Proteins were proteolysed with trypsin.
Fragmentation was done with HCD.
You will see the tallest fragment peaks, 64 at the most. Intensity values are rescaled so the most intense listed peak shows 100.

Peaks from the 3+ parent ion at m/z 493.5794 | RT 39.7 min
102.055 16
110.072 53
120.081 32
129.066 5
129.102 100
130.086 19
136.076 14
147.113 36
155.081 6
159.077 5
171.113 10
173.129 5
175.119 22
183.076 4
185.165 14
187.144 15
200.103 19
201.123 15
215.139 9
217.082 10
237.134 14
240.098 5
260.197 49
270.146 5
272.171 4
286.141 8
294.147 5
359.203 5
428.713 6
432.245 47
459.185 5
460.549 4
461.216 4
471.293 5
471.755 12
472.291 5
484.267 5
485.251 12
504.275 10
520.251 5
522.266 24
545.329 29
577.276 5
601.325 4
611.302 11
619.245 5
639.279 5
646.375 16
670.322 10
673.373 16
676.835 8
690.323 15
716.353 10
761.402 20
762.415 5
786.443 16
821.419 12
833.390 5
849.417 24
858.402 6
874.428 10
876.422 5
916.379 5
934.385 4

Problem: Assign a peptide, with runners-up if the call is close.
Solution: VKC[Carbamidomethyl]NTDDTIGDLK
Estimated confidence: confident
Alternative assignments: none

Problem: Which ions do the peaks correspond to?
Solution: 129.10 (y1-H2O), 130.09 (y1-NH3), 147.11 (y1), 260.20 (y2), 286.14 (int IGD), 432.25 (y4), 459.19 (b8-NH3++), 460.55 (y12+++), 545.33 (y5), 646.38 (y6), 690.32 (y12++), 761.40 (y7), 876.42 (y8), 916.38 (b8-H2O), 934.39 (b8)
Likely also present: LGTDEISPR, 2+, precursor 494.26. Ions: 171.11 (b2), 175.12 (y1), 272.17 (y2), 359.20 (y3), 601.33 (y5), 716.35 (y6), 874.43 (y8)